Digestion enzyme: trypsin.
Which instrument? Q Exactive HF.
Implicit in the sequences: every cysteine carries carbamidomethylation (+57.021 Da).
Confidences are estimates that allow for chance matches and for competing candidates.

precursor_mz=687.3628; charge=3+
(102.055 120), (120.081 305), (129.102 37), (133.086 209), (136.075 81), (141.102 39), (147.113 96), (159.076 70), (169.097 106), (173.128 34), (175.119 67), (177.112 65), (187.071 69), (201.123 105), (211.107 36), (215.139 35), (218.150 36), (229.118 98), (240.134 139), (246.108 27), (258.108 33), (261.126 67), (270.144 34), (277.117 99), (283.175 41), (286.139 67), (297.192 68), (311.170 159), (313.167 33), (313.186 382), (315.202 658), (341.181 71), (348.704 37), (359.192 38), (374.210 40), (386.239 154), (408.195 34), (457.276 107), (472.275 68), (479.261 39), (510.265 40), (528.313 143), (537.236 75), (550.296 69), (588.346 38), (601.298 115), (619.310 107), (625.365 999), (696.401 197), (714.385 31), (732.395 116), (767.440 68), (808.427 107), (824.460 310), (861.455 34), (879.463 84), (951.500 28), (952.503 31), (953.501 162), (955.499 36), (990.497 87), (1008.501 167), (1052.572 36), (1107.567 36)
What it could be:
1) TGSLIM[Oxidation]IFEVEGAAPAAAPAK (0.99)
Modified residues: oxidation on M6; Chemical formula: C92H150N22O29S; Matched intensity: 87%; Residues whose order the peaks leave open: T1-G2
Fragment assignments:
ion	m/z
E immonium	102.055
F immonium	120.081
y1-H2O	129.102
internal-AP-CO	141.102
y1	147.113
b2	159.076
internal-AP	169.097
internal-EG	187.071
y2-NH3	201.123
internal-EV-H2O	211.107
y2	218.150
internal-EV	229.118
internal-AAP	240.134
b3	246.108
internal-EGA	258.108
internal-IM[Oxidation]	261.126
internal-FE	277.117
internal-VEG	286.139
y3-H2O	297.192
internal-AAPA	311.170
y7++	313.186
y3	315.202
b4-H2O	341.181
y8++	348.704
b4	359.192
internal-LIM[Oxidation]	374.210
y4	386.239
internal-M[Oxidation]IF	408.195
y5	457.276
b5	472.275
internal-PAAAPA	479.261
y6	528.313
internal-M[Oxidation]IFE	537.236
b6-H2O	601.298
b6	619.310
y7	625.365
y8	696.401
b7-H2O	714.385
b7	732.395
y9	767.440
y10	824.460
b8-H2O	861.455
b8	879.463
y19++	951.500
y11	953.501
b9-H2O	990.497
b9	1008.501
y12	1052.572
b10	1107.567